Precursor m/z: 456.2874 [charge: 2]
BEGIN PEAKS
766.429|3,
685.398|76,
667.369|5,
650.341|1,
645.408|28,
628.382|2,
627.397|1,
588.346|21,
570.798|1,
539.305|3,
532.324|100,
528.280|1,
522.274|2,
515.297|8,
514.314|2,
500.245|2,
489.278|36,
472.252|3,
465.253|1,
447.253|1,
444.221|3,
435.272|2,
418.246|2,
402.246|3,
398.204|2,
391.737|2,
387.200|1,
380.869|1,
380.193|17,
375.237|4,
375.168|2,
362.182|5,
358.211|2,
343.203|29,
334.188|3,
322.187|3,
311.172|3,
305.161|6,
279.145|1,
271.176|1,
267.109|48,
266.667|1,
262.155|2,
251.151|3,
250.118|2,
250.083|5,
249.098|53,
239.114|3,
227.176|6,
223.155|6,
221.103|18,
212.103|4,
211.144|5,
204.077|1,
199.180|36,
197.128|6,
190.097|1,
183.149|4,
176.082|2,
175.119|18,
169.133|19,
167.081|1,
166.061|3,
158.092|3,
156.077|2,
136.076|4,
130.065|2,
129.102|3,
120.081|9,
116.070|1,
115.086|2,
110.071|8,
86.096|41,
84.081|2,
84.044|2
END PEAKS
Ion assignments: y1 +R = 175.119, y3 +SL = 375.237, y4 +N = 489.278, y5 +V = 588.346, y6 +P = 685.398, y6 2+ = 343.203, b2 +II = 227.176, y1-NH3 = 158.092, y2-NH3 = 271.176, y3-NH3 = 358.211, y4-NH3 = 472.252, a2 = 199.180, PVN internal = 311.172, PVNS internal = 398.204, immonium L/I = 86.096
Call: IIPVNSLR - 0.99
Mods: none | Calculated mass: 910.5600 Da | Error: +0.3 ppm | Matched intensity: 39% | Bonds covered: 5 of 7 | Species: Pisum sativum | Precursor neutral mass: 910.560 Da

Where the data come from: The sample was sourced from Lathyrus oleraceus. The sample: material: chloroplast membrane fraction; extract: sucrose gradient membrane fraction, in-gel tryptic digest. Enzymatic digestion was performed using trypsin. Run on Orbitrap Eclipse.